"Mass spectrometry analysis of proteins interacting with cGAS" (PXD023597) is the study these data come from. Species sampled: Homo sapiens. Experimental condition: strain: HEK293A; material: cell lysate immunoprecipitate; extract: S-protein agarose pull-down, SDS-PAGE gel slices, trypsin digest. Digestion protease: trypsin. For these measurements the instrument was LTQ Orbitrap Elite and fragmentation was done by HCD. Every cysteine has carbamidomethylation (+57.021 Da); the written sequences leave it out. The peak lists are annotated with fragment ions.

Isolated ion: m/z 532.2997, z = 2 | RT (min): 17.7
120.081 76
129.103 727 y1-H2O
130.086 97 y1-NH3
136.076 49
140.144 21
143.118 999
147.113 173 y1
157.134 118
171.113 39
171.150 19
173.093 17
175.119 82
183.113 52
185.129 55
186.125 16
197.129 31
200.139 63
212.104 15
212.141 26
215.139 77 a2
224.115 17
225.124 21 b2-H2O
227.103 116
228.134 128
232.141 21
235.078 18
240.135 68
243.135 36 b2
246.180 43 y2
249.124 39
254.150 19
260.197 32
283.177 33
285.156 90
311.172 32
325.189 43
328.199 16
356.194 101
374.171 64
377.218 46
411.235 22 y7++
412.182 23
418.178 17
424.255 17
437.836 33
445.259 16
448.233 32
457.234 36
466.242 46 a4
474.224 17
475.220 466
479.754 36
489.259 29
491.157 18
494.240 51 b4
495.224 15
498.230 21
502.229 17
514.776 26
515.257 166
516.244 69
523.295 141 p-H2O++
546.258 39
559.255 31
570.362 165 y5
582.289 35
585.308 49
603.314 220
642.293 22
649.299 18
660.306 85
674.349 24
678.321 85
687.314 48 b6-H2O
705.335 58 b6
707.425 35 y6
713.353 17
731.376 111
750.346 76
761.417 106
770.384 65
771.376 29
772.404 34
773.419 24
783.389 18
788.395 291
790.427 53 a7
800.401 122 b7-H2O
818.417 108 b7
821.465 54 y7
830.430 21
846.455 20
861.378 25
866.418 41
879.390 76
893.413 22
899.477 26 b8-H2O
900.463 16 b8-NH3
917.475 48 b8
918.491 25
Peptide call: ELNHPNIVK
Conf.: almost certain
Close rivals: nothing close
Modifications: none
Chemical formula: C47H78N14O14
Theoretical neutral mass: 1062.5822 Da
Mass error: +2.5 ppm
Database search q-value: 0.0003